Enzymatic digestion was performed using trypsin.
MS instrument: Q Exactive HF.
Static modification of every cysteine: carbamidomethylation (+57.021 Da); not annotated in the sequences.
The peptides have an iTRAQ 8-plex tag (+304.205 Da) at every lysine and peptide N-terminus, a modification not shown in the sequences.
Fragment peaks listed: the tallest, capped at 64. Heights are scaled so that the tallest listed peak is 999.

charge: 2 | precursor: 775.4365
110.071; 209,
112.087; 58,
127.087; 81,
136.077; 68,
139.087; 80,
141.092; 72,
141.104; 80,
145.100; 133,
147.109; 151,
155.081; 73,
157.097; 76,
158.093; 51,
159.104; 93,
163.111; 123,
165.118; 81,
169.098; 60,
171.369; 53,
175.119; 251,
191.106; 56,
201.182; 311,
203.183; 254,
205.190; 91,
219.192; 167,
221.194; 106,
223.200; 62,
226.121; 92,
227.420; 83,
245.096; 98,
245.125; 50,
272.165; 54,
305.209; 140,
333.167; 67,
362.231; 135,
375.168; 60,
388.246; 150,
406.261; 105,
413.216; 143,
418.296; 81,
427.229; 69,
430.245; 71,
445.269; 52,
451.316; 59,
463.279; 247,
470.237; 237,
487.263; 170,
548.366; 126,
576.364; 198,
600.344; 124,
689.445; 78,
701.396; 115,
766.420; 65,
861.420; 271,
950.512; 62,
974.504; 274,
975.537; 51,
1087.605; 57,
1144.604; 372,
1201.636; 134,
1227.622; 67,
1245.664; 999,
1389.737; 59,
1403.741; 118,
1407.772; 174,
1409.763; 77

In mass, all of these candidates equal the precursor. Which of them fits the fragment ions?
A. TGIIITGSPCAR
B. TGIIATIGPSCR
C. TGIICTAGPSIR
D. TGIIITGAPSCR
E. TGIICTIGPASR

The answer is E, TGIICTIGPASR.

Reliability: 0.99
Identified fragments:
| m/z | ion |
|---|---|
| 1144.604 | y11 |
| 974.504 | y9 |
| 861.420 | y8 |
| 175.119 | y1 |
| 463.279 | b2 |
| 470.237 | y5-NH3 |
| 576.364 | b3 |
| 487.263 | y5 |
| 413.216 | y4-NH3 |
| 548.366 | a3 |
| 600.344 | y6 |
| 701.396 | y7 |
| 406.261 | b1 |
| 689.445 | b4 |
| 430.245 | y4 |
| 766.420 | prec-H2O^2 |
| 950.512 | b6 |
| 375.168 | int ICT |
| 112.087 | Imm-R-NH3 |
| 1087.605 | y10 |
| 445.269 | b2-H2O |
| 158.093 | y1-NH3 |
| 245.125 | y2-NH3 |